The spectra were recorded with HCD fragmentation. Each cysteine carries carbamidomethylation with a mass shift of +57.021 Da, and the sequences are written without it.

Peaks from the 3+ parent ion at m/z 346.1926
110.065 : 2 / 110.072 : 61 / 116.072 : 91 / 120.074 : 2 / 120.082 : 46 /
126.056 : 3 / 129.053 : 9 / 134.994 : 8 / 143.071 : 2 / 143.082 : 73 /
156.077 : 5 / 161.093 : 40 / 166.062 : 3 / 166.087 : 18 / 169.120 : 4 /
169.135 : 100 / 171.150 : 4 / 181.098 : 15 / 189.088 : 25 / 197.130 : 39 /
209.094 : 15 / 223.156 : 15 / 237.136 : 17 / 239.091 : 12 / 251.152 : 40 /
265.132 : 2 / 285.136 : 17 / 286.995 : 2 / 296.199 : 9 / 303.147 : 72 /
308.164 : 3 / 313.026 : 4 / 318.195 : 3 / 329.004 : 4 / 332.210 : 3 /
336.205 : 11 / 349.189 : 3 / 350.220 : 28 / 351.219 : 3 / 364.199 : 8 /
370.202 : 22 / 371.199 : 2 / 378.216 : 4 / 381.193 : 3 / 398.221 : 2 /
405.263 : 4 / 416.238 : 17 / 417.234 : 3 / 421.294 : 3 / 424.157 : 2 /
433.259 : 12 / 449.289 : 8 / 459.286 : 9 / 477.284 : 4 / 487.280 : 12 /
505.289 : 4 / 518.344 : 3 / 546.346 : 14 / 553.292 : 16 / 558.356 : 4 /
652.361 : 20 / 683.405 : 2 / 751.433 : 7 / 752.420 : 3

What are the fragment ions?
166.087  y1 +F
303.147  y2 +H
553.292  y4 +HL
652.361  y5 +V
751.433  y6 +V
189.088  b2 +ST
285.136  y2-H2O
398.221  y3-H2O
161.093  a2
296.199  int PVV
336.205  int VVH
350.220  int VHL
433.259  int PVVH
449.289  int VVHL
487.280  int VHLH
546.346  int PVVHL
683.405  int PVVHLH
110.072  immonium H
120.082  immonium F

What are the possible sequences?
{"STPVVHLHF": "99%"}

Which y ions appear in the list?
y1, y2, y4, y5 and y6.

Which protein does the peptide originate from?
Transcription initiation factor TFIID subunit 5 (TAF5, Q15542), residues 777 to 785.

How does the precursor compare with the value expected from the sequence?
The mass error is +5.6 ppm, as the calculated m/z is 346.1907.